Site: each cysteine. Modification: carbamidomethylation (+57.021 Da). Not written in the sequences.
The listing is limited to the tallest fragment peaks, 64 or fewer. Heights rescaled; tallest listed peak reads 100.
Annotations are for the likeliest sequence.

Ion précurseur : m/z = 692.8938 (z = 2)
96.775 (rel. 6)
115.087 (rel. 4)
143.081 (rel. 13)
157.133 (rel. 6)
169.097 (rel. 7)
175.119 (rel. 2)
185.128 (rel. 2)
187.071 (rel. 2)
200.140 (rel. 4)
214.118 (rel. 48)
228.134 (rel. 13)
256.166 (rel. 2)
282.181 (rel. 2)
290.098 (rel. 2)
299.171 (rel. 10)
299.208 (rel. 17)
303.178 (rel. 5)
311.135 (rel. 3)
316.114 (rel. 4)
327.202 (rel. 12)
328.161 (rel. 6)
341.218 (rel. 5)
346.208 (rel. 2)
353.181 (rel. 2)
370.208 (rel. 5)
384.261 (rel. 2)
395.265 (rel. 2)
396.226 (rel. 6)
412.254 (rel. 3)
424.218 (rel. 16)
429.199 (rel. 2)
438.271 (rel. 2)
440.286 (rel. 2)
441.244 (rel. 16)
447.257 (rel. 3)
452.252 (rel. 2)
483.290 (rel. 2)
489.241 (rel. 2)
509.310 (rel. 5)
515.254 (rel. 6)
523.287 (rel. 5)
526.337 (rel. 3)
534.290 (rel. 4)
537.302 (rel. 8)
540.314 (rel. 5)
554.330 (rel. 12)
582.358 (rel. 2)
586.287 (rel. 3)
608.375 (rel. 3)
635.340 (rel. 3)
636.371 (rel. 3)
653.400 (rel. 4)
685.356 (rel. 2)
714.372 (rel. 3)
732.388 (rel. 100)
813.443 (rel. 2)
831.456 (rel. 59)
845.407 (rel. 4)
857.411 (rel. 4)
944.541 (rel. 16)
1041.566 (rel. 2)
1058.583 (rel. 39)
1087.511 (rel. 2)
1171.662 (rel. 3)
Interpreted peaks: 346.208: y_4+, 447.257: y_5+ +T, 534.290: y_6+ +S, 635.340: y_7+ +T, 732.388: y_8+ +P, 831.456: y_9+ +V, 944.541: y_10+ +I, 1058.583: y_11+ +N, 1171.662: y_12+ +I, 143.081: b_2+ +AA, 214.118: b_3+ +A, 327.202: b_4+ +I, 441.244: b_5+ +N, 554.330: b_6+ +I, 653.400: b_7+ +V, 200.140: y_2-H2O+, 714.372: y_8-H2O+, 813.443: y_9-H2O+, 1041.566: y_11-NH3+, 424.218: b_5-NH3+, 537.302: b_6-NH3+, 636.371: b_7-NH3+, 115.087: a_2+, 299.208: a_4+, 526.337: a_6+, 157.133: internal AI-CO, 185.128: internal AI, 228.134: internal IN, 256.166: internal AAI, 299.171: internal AIN, 341.218: internal INI, 370.208: internal AAIN, 412.254: internal AINI, 440.286: internal INIV
Top hit: AAAINIVPTSTGAAK (near certain, 99%)
Chemical formula: C60H105N17O20
Calculated mass: 1383.7722 Da
Precursor mass error: +0.6 ppm
Explained intensity: 81%
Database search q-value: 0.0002
Precursor neutral mass: 1383.773 Da
Residues the ladder does not order: G12-K15

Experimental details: Sample conditions: organism: Synechococcus; treatment: cyanophage infection. The peptides result from digestion with trypsin. The measurements used Q Exactive as the mass spectrometer and HCD for fragmentation.